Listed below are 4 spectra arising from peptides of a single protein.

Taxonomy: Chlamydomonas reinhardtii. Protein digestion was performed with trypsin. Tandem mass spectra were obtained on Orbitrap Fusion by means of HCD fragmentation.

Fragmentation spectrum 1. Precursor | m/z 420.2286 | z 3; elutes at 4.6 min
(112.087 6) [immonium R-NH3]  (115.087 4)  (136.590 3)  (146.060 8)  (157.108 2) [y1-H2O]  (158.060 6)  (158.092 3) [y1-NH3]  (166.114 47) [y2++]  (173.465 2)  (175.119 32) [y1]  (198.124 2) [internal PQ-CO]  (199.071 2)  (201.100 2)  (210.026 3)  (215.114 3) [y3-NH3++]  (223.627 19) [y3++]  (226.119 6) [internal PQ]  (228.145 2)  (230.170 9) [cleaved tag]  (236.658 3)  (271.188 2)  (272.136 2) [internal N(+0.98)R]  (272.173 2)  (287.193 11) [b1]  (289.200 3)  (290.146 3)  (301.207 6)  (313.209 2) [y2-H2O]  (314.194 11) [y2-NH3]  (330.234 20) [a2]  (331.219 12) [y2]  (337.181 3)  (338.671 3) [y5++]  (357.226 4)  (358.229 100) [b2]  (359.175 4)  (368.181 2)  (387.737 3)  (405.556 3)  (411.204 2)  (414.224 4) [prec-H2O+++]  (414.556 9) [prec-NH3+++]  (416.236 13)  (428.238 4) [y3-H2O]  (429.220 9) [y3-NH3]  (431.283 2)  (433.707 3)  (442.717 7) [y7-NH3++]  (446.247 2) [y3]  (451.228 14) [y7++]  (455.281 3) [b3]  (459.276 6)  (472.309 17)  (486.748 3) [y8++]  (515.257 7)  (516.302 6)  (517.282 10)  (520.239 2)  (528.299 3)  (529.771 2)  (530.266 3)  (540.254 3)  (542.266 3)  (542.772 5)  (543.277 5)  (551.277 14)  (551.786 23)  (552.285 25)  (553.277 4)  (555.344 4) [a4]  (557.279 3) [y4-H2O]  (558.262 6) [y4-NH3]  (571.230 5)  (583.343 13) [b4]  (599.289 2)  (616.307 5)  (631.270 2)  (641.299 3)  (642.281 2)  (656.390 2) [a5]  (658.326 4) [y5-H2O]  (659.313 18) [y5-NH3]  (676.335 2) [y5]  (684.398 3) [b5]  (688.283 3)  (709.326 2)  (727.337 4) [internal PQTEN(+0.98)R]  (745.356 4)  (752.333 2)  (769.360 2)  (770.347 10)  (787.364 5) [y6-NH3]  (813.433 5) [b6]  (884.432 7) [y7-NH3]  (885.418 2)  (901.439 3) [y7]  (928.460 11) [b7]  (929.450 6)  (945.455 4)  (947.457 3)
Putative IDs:
1) (+229.16)-GAPQTEN(+0.98)RR: 99%

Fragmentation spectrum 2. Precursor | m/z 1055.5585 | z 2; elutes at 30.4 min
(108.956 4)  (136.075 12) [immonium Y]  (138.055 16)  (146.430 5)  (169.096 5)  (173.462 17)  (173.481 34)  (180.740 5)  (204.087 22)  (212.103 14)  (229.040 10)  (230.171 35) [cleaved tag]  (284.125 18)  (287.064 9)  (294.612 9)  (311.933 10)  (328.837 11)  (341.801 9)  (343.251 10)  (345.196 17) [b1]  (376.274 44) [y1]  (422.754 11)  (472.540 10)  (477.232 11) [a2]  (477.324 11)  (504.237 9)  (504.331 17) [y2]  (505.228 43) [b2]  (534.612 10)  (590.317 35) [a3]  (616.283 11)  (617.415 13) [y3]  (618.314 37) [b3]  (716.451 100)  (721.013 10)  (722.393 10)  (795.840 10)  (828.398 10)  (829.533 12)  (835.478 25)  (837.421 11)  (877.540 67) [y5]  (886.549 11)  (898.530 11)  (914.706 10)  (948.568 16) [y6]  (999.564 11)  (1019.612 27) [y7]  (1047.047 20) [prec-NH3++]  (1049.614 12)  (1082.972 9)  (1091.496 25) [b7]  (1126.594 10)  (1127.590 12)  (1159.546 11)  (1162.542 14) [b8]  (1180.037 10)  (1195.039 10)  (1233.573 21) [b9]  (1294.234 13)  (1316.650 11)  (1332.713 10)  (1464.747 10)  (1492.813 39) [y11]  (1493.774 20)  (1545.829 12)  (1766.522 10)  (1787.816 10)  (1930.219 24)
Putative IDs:
1) (+229.16)-N(+0.98)C(+57.02)IPNFDAAPYLQK(+229.16): 99%

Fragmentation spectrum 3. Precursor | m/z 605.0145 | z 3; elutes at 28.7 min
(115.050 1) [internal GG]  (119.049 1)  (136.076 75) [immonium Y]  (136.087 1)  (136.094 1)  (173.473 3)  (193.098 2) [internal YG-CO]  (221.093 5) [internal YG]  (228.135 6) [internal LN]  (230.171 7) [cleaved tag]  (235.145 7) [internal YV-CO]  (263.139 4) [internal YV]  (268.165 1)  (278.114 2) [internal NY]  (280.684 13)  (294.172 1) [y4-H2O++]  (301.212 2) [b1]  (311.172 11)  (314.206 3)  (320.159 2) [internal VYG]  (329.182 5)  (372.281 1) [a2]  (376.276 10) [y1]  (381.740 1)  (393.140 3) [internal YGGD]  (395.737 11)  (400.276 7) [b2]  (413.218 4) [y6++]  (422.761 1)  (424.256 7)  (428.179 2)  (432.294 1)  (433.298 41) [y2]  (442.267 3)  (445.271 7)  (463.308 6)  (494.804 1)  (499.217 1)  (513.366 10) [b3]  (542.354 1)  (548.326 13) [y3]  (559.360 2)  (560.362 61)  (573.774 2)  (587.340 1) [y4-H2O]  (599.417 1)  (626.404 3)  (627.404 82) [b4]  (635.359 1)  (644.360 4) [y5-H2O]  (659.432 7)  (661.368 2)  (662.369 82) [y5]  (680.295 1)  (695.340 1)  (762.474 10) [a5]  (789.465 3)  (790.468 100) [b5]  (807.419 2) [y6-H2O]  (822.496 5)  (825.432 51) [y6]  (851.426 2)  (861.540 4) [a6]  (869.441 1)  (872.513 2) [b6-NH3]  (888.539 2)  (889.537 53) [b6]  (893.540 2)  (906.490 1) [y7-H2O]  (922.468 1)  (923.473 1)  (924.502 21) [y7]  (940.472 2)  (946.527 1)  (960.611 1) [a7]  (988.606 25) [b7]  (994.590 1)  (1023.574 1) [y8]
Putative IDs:
1) (+229.16)-AVLNYVVYGGDGK(+229.16): 99%

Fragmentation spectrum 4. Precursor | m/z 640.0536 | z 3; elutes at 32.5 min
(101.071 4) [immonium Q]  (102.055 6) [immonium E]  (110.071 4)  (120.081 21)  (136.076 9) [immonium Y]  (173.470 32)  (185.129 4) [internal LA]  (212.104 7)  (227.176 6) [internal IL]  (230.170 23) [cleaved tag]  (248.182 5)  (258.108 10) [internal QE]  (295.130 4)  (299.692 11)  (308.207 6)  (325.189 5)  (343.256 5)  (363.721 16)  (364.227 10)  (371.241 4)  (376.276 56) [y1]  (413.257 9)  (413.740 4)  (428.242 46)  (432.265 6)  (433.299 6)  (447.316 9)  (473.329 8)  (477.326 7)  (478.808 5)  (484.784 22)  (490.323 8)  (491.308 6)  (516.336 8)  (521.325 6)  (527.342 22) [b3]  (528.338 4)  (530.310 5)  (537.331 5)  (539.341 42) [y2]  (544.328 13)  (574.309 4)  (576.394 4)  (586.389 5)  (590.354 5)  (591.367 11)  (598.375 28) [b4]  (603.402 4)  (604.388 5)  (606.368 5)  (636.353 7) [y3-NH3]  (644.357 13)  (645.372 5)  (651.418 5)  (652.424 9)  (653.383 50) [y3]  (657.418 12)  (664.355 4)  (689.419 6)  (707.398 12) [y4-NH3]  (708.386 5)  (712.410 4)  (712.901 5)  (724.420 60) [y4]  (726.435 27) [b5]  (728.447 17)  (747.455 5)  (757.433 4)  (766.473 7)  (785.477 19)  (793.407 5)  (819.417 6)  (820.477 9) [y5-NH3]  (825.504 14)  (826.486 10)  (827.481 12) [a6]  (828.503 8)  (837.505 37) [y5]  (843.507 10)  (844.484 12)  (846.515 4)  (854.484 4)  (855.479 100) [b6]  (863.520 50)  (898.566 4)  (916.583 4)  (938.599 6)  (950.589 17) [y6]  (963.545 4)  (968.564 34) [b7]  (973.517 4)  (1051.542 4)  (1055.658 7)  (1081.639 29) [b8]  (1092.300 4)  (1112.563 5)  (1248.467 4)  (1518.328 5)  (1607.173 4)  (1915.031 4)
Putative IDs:
1) (+229.16)-SPLAQEILIANYK(+229.16): 99%

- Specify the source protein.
  Uncharacterized protein (CHLRE_12g554100v5, A0A2K3D5Y3).

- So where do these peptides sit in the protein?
  NCIPNFDAAPYLQK (86-99), AVLNYVVYGGDGK (154-166), GAPQTENRR (174-182), SPLAQEILIANYK (233-245).

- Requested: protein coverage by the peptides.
  49/407 residues (12%).